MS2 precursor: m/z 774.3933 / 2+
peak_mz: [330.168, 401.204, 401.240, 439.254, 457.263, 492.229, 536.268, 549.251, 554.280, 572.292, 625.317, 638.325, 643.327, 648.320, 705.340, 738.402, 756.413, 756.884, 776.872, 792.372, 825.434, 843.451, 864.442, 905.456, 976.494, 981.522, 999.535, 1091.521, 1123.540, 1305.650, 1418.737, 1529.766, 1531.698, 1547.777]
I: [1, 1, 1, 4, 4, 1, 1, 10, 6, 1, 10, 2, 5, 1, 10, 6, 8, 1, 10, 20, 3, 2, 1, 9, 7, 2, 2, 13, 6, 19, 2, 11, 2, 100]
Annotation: 330.168 K(+86.04)D internal, 401.204 K(+86.04)DA internal, 439.254 b3-H2O, 457.263 b3, 492.229 y4, 549.251 y5, 554.280 b4-H2O, 572.292 b4, 625.317 b5-H2O, 643.327 b5, 648.320 y6, 705.340 y7, 738.402 b6-H2O, 756.413 b6, 792.372 y8, 825.434 b7-H2O, 843.451 b7, 905.456 y9, 976.494 y10, 981.522 b9-H2O, 999.535 b9, 1091.521 y11, 1305.650 y12, 1418.737 y13, 1547.777 prec
Call: EIK(+86.04)DAISGVGTDEK, fairly high
Chemical formula: C65H110N16O27
Residues the ladder does not order: T11-K14

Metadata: Sample from Mus musculus. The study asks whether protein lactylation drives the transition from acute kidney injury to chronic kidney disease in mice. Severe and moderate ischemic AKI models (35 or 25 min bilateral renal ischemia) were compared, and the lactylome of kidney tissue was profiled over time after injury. The sample: material: kidney. enzyme=trypsin. Note that the instrument was timsTOF Pro. Where isotope peaks gave a fragment's charge, it was converted to its singly charged m/z.